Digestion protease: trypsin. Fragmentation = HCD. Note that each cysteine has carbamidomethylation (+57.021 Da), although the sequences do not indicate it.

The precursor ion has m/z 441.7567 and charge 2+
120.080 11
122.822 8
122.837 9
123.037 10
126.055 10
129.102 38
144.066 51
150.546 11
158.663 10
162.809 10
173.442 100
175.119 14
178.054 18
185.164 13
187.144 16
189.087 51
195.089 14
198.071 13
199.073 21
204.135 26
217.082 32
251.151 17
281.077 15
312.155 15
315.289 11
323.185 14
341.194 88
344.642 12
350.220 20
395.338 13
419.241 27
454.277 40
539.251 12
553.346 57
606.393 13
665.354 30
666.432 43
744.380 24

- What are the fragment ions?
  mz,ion
129.102,y(1)-H2O
189.087,a(2)
199.073,b(2)-H2O
204.135,y(2)
217.082,b(2)
312.155,b(3)-H2O
323.185,y(3)-H2O
341.194,y(3)
350.220,int VLH
454.277,y(4)
553.346,y(5)
666.432,y(6)

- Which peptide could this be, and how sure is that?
  DTLVLHGK [secure]

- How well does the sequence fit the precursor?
  A theoretical m/z of 441.7558 puts the error at +2.0 ppm.

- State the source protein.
  Serine/threonine-protein kinase Nek4 (Nek4, Q9Z1J2), residues 696 to 703.